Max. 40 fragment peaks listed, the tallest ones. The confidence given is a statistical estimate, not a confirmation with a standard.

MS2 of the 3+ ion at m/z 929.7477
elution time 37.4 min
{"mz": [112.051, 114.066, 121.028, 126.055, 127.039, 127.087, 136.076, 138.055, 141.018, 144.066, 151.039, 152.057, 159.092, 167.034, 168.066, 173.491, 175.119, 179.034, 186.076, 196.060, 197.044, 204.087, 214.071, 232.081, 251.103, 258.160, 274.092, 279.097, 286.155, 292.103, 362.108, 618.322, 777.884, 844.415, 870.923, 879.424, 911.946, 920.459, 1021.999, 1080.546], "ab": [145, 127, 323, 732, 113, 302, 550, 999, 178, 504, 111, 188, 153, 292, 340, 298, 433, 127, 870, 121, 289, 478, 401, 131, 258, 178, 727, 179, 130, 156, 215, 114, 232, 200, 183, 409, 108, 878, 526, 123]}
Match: unassigned
Measured neutral mass: 2786.221 Da

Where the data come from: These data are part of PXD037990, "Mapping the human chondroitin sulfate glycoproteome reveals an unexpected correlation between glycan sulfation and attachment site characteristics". Two-step strong anion exchange enrichment of proteoglycans and tryptic glycopeptides from urine, chondroitinase ABC (30 s or 3 h) or heparinase II/III digestion; nano-LC C18 on Orbitrap Fusion, positive mode, multi-energy HCD MS/MS. The enzyme used for digestion was trypsin. MS2 spectra: HCD, acquired on Orbitrap Fusion.